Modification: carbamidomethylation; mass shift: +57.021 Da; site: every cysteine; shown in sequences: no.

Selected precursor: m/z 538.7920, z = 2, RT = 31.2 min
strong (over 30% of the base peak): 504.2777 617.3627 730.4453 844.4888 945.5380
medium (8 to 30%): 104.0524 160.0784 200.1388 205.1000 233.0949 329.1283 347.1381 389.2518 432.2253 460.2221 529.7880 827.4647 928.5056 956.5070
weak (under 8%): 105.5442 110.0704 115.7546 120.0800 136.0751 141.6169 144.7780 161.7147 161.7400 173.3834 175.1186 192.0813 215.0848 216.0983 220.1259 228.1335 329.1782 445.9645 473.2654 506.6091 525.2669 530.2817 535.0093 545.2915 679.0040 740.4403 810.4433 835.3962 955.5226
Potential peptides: {"MTNLIDTIR": "high, 99%"}
Modifications: none
Elemental formula: C45H81N13O15S
Mass error: -0.1 ppm
Explained intensity: 83%
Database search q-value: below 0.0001
Protein match: Bifunctional RNase H/acid phosphatase (FEAC_20840, A0A0D8FVF9)
Measured neutral mass: 1075.569 Da
Residues whose order the peaks leave open: T7-I8
Ions assigned: 175.12 y1; 389.25 y3; 504.28 y4; 617.36 y5; 730.45 y6; 844.49 y7; 945.54 y8; 233.09 b2; 347.14 b3; 460.22 b4; 827.46 y7-NH3; 928.51 y8-NH3; 215.08 b2-H2O; 329.13 b3-H2O; 205.10 a2; 432.23 a4; 529.79 precursor-H2O^2; 530.28 precursor-NH3^2; 200.14 internal NL-CO; 216.10 internal TN; 228.13 internal NL; 104.05 immonium M

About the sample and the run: The sample is from Ferrimicrobium acidiphilum DSM 19497. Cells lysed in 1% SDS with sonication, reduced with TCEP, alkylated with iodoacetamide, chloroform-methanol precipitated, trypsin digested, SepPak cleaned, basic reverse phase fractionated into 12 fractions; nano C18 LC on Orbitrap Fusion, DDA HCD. The sample: strain: DSM 19497; material: cells. Protein cleavage by trypsin. Precursors were fragmented using HCD; instrument: Orbitrap Fusion.